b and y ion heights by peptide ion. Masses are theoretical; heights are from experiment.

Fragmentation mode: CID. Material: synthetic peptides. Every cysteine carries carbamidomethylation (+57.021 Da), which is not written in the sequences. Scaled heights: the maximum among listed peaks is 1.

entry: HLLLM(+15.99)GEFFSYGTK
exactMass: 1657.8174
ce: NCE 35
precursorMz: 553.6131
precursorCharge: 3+
mz_array: [239.16, 248.16, 251.15, 305.18, 312.68, 341.19, 351.68, 364.23, 405.71, 425.21, 468.25, 477.32, 479.25, 489.73, 518.24, 555.28, 596.30, 624.35, 648.30, 677.83, 681.38, 702.35, 706.34, 756.86, 761.39, 810.42, 849.41, 957.49, 978.46, 1035.48, 1104.55, 1354.65]
intensity_array: [0.01, 0.04, 0.04, 0.15, 0.40, 0.12, 0.23, 0.06, 1.00, 0.55, 0.21, 0.34, 0.60, 0.05, 0.21, 0.02, 0.31, 0.55, 0.04, 0.04, 0.20, 0.80, 0.23, 0.31, 0.02, 0.54, 0.90, 0.18, 0.05, 0.14, 0.01, 0.01]
ann: ["b4++", "y2", "b2", "y3", "b5++", "b6++", "y6++", "b3", "b7++", "y7++", "y4", "b4", "b8++", "y8++", "y9++", "y5", "b10++", "b5", "y11++", "b11++", "b6", "y6", "b12++", "b13++", "y13++", "b7", "y7", "b8", "y8", "y9", "b9", "b11"]

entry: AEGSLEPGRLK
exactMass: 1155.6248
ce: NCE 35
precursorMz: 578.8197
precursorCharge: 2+
mz_array: [201.09, 258.11, 260.20, 285.69, 345.14, 350.21, 406.75, 416.30, 449.22, 450.27, 458.22, 473.32, 478.78, 505.77, 543.30, 570.37, 587.27, 684.32, 699.41, 741.34, 812.50, 897.44, 899.53, 956.55, 1010.53]
intensity_array: [0.04, 0.04, 0.02, 0.01, 0.03, 0.01, 0.02, 0.01, 0.03, 0.04, 0.04, 0.03, 0.42, 0.01, 0.06, 1.00, 0.02, 0.01, 0.22, 0.01, 0.07, 0.05, 0.02, 0.07, 0.05]
ann: ["b2", "b3", "y2", "y5++", "b4", "y6++", "y7++", "y3", "b9++", "y8++", "b5", "y4", "y9++", "b10++", "y10++", "y5", "b6", "b7", "y6", "b8", "y7", "b9", "y8", "y9", "b10"]

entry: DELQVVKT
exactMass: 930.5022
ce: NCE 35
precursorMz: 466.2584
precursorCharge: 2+
mz_array: [223.65, 245.08, 248.16, 344.22, 347.23, 358.16, 406.73, 408.74, 446.30, 486.22, 574.36, 585.29, 684.36, 687.44, 812.45, 816.48]
intensity_array: [0.01, 0.16, 0.40, 0.02, 0.11, 0.08, 0.37, 0.01, 0.09, 0.07, 0.11, 0.18, 1.00, 0.19, 0.33, 0.01]
ann: ["y4++", "b2", "y2", "y6++", "y3", "b3", "b7++", "y7++", "y4", "b4", "y5", "b5", "b6", "y6", "b7", "y7"]

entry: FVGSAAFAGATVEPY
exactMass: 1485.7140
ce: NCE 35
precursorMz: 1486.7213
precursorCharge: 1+
mz_array: [533.27, 608.29, 679.33, 680.34, 736.35, 751.38, 807.39, 808.40, 879.44, 954.46, 980.48, 1025.49, 1079.55, 1096.53, 1183.56, 1208.59, 1240.58, 1305.65, 1339.65]
intensity_array: [0.01, 0.01, 0.01, 0.04, 0.02, 0.07, 0.06, 0.05, 0.15, 0.05, 0.13, 0.06, 0.28, 0.01, 0.01, 1.00, 0.04, 0.08, 0.01]
ann: ["b6", "y5", "y6", "b7", "y7", "b8", "y8", "b9", "b10", "y9", "b11", "y10", "b12", "y11", "y12", "b13", "y13", "b14", "y14"]

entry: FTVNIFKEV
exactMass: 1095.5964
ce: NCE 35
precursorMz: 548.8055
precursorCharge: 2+
mz_array: [247.13, 249.12, 318.19, 348.19, 375.21, 375.22, 424.75, 462.23, 475.27, 490.27, 522.29, 575.32, 635.38, 722.39, 749.42, 848.49, 850.48, 949.54, 979.52]
intensity_array: [0.06, 0.13, 0.02, 0.02, 0.22, 0.22, 0.12, 0.08, 0.02, 1.00, 0.62, 0.19, 0.14, 0.11, 0.29, 0.34, 0.18, 0.02, 0.29]
ann: ["y2", "b2", "y5++", "b3", "y6++", "y3", "y7++", "b4", "y8++", "b8++", "y4", "b5", "y5", "b6", "y6", "y7", "b7", "y8", "b8"]

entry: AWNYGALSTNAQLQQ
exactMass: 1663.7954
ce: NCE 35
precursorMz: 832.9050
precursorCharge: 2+
mz_array: [258.12, 275.14, 372.17, 388.22, 516.28, 535.23, 587.31, 592.25, 663.29, 701.36, 776.37, 802.41, 863.40, 889.44, 964.45, 1002.52, 1073.56, 1078.50, 1130.58, 1149.53, 1277.59, 1293.64, 1390.68, 1407.69, 1518.73]
intensity_array: [0.05, 0.06, 0.05, 0.10, 0.10, 0.08, 0.10, 0.03, 0.18, 0.19, 0.63, 0.25, 0.11, 1.00, 0.08, 0.36, 0.06, 0.08, 0.17, 0.12, 0.15, 0.09, 0.17, 0.01, 0.19]
ann: ["b2", "y2", "b3", "y3", "y4", "b4", "y5", "b5", "b6", "y6", "b7", "y7", "b8", "y8", "b9", "y9", "y10", "b10", "y11", "b11", "b12", "y12", "b13", "y13", "b14"]

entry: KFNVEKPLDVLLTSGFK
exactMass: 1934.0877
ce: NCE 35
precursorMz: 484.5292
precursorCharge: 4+
mz_array: [147.11, 176.10, 245.14, 270.14, 276.17, 294.18, 309.67, 319.52, 326.69, 351.20, 383.23, 390.21, 422.24, 428.58, 438.23, 466.28, 478.78, 482.94, 489.28, 490.28, 499.96, 515.97, 528.97, 536.30, 539.28, 546.82, 547.98, 553.98, 585.83, 595.34, 603.00, 618.32, 642.37, 652.37, 659.39, 698.91, 746.42, 749.44, 765.45, 773.45, 821.46, 830.47, 843.47, 864.52, 979.55, 1071.58, 1092.63]
intensity_array: [0.02, 0.01, 0.01, 0.04, 0.02, 0.02, 0.03, 0.01, 0.13, 0.08, 0.11, 0.03, 0.15, 0.36, 0.24, 0.89, 0.25, 0.01, 0.03, 0.02, 0.18, 0.01, 0.05, 0.25, 0.32, 0.02, 0.04, 0.05, 1.00, 0.06, 0.09, 0.12, 0.60, 0.43, 0.06, 0.23, 0.02, 0.02, 0.03, 0.01, 0.02, 0.01, 0.01, 0.01, 0.01, 0.01, 0.01]
ann: ["y1", "y3++", "b4++", "y5++", "b2", "y2", "b5++", "b8+++", "y6++", "y3", "y7++", "b3", "b7++", "b11+++", "y4", "b12+++", "b8++", "y13+++", "b4", "y9++", "b13+++", "y14+++", "b14+++", "b9++", "y5", "y10++", "b15+++", "y15+++", "b10++", "y11++", "y16+++", "b5", "b11++", "y6", "y12++", "b12++", "b6", "b13++", "y7", "y14++", "b15++", "y15++", "b7", "y8", "y9", "b9", "y10"]

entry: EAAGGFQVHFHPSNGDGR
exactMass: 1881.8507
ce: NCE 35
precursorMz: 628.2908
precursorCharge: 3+
mz_array: [201.09, 232.14, 272.12, 303.14, 329.15, 347.17, 351.66, 386.17, 404.19, 420.19, 449.21, 493.73, 518.23, 533.24, 562.26, 605.26, 611.79, 639.80, 661.29, 675.82, 683.32, 702.32, 740.34, 749.35, 760.36, 768.85, 777.86, 806.37, 826.37, 839.38, 841.89, 877.41, 897.42, 986.44, 1044.49, 1123.50, 1181.55]
intensity_array: [0.02, 0.49, 0.03, 0.01, 0.01, 0.01, 0.22, 0.01, 0.01, 0.04, 0.01, 0.19, 0.04, 0.08, 1.00, 0.05, 0.36, 0.02, 0.01, 0.25, 0.01, 0.24, 0.06, 0.23, 0.05, 0.03, 0.22, 0.66, 0.35, 0.01, 0.61, 0.06, 0.03, 0.01, 0.01, 0.01, 0.02]
ann: ["b2", "y2", "b3", "y6++", "b4", "y3", "y7++", "b5", "y4", "y8++", "b9++", "y9++", "y5", "b6", "y10++", "y6", "y11++", "b12++", "b7", "y12++", "b13++", "y7", "b14++", "y13++", "b8", "b15++", "y14++", "y15++", "b16++", "y8", "y16++", "y17++", "b9", "y9", "b10", "y10", "b11"]

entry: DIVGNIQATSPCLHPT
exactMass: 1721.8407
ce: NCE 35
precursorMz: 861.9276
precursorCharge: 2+
mz_array: [328.19, 354.18, 385.21, 467.26, 492.23, 499.25, 556.26, 612.34, 627.29, 669.83, 698.34, 724.34, 740.39, 747.87, 753.87, 802.40, 804.41, 811.38, 811.43, 912.42, 912.48, 983.46, 999.51, 1096.56, 1111.52, 1224.60, 1256.59, 1338.65, 1369.68, 1395.67, 1494.74, 1506.74]
intensity_array: [0.02, 0.04, 0.01, 0.02, 0.01, 0.04, 0.01, 0.24, 0.03, 0.01, 0.08, 1.00, 0.10, 0.31, 0.02, 0.02, 0.02, 0.76, 0.76, 0.67, 0.67, 0.49, 0.24, 0.01, 0.46, 0.11, 0.01, 0.03, 0.04, 0.07, 0.01, 0.03]
ann: ["b3", "y3", "b4", "y4", "y9++", "b5", "y10++", "b6", "y5", "y12++", "y13++", "y6", "b7", "y14++", "b14++", "b15++", "y15++", "y7", "b8", "y8", "b9", "y9", "b10", "b11", "y10", "y11", "b12", "y12", "b13", "y13", "y14", "b14"]

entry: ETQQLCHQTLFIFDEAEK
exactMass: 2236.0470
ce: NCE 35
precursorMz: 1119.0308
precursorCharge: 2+
mz_array: [347.19, 359.16, 476.24, 487.21, 556.29, 591.26, 600.30, 620.29, 670.84, 738.33, 739.37, 750.37, 760.33, 819.39, 851.41, 881.42, 897.39, 939.96, 981.46, 998.48, 1003.99, 1025.45, 1045.98, 1054.51, 1111.57, 1126.49, 1212.61, 1239.58, 1340.67, 1386.65, 1477.73, 1499.73, 1637.76, 1646.80, 1750.85, 1761.83, 1878.91, 1890.87, 1961.91]
intensity_array: [0.13, 0.01, 0.42, 0.06, 0.05, 0.29, 0.08, 0.02, 0.06, 1.00, 0.46, 0.07, 0.13, 0.07, 0.61, 0.14, 0.37, 0.21, 0.08, 0.87, 0.16, 0.48, 0.11, 0.62, 0.21, 0.10, 0.53, 0.50, 0.59, 0.65, 0.50, 0.65, 0.60, 0.15, 0.17, 0.38, 0.02, 0.09, 0.13]
ann: ["y3", "b3", "y4", "b4", "y9++", "y5", "b5", "b10++", "y11++", "y6", "y12++", "b12++", "b6", "y13++", "y7", "b14++", "b7", "y15++", "b16++", "y8", "y16++", "b8", "b17++", "y17++", "y9", "b9", "y10", "b10", "y11", "b11", "y12", "b12", "y13", "b13", "y14", "b14", "y15", "b15", "b16"]

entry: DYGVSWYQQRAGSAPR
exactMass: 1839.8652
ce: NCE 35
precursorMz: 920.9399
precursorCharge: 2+
mz_array: [272.17, 279.10, 336.12, 343.21, 421.73, 430.24, 435.19, 485.76, 487.26, 522.22, 558.30, 567.29, 642.29, 660.33, 677.81, 703.85, 706.32, 708.30, 714.40, 753.38, 781.89, 785.36, 833.88, 842.46, 871.36, 970.52, 999.42, 1127.48, 1133.58, 1283.58, 1319.66, 1354.62, 1406.69, 1411.64, 1498.67, 1505.76, 1569.71, 1666.76]
intensity_array: [0.12, 0.12, 0.39, 0.15, 0.01, 0.14, 0.13, 0.05, 0.47, 0.14, 0.82, 0.15, 0.02, 0.51, 0.03, 0.32, 0.07, 0.18, 0.17, 0.19, 1.00, 0.13, 0.12, 0.26, 0.18, 0.12, 0.06, 0.08, 0.13, 0.31, 0.08, 0.18, 0.07, 0.08, 0.12, 0.03, 0.70, 0.10]
ann: ["y2", "b2", "b3", "y3", "y8++", "y4", "b4", "y9++", "y5", "b5", "y6", "y10++", "b10++", "y11++", "b11++", "y12++", "b12++", "b6", "y7", "y13++", "y14++", "b14++", "b15++", "y8", "b7", "y9", "b8", "b9", "y10", "b10", "y11", "b11", "y12", "b12", "b13", "y13", "b14", "b15"]

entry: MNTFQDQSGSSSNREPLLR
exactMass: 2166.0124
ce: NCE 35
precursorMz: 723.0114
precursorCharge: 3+
mz_array: [246.09, 288.20, 314.19, 347.14, 392.25, 401.29, 449.27, 492.78, 494.21, 498.34, 536.30, 579.81, 608.33, 622.27, 627.38, 651.84, 715.87, 737.29, 770.83, 773.38, 783.48, 835.35, 837.41, 865.35, 883.87, 897.53, 910.95, 940.42, 961.47, 984.56, 1009.40, 1018.49, 1071.59, 1096.44, 1158.62, 1183.47, 1215.64, 1270.50]
intensity_array: [0.08, 0.01, 0.01, 0.06, 0.01, 0.01, 0.05, 0.03, 0.03, 0.05, 0.06, 0.05, 0.13, 0.05, 0.02, 0.14, 0.14, 0.02, 0.01, 0.56, 0.01, 0.02, 0.88, 0.02, 0.01, 0.01, 0.87, 0.01, 1.00, 0.01, 0.09, 0.14, 0.01, 0.01, 0.02, 0.01, 0.01, 0.01]
ann: ["b2", "y2", "y5++", "b3", "y6++", "y3", "y7++", "y8++", "b4", "y4", "y9++", "y10++", "y11++", "b5", "y5", "y12++", "y13++", "b6", "b14++", "y14++", "y6", "b15++", "y15++", "b7", "b16++", "y7", "y16++", "b17++", "y17++", "y8", "b9", "y18++", "y9", "b10", "y10", "b11", "y11", "b12"]

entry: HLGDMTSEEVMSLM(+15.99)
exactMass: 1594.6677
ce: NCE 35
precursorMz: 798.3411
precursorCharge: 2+
mz_array: [251.15, 279.14, 308.17, 366.17, 423.20, 436.18, 497.21, 550.24, 554.24, 596.28, 615.76, 655.29, 659.28, 715.82, 725.32, 742.32, 854.36, 871.36, 941.40, 1000.40, 1042.44, 1099.47, 1173.48, 1230.51, 1288.51, 1317.54, 1345.53, 1430.63]
intensity_array: [0.01, 0.14, 0.01, 0.27, 0.02, 0.01, 0.35, 0.06, 0.05, 0.17, 0.04, 0.07, 0.14, 0.33, 0.13, 0.08, 0.05, 0.15, 0.07, 0.26, 0.05, 0.83, 0.01, 1.00, 0.01, 0.27, 0.01, 0.49]
ann: ["b2", "y2", "b3", "y3", "b4", "b8++", "y4", "b10++", "b5", "y5", "b11++", "b6", "b12++", "b13++", "y6", "b7", "y7", "b8", "y8", "b9", "y9", "b10", "y10", "b11", "y11", "b12", "y12", "b13"]

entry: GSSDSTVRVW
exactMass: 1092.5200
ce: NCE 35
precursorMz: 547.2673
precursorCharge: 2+
mz_array: [205.10, 232.09, 304.17, 347.12, 374.21, 395.69, 434.15, 445.22, 460.27, 475.24, 518.76, 535.20, 559.34, 634.27, 660.38, 747.41, 790.37, 862.44, 889.44, 949.47]
intensity_array: [0.45, 0.02, 0.40, 0.09, 0.01, 0.03, 0.09, 0.15, 0.51, 0.18, 0.03, 0.09, 0.32, 0.11, 0.23, 0.23, 0.56, 0.23, 1.00, 0.05]
ann: ["y1", "b3", "y2", "b4", "y6++", "b8++", "b5", "b9++", "y3", "y8++", "y9++", "b6", "y4", "b7", "y5", "y6", "b8", "y7", "b9", "y8"]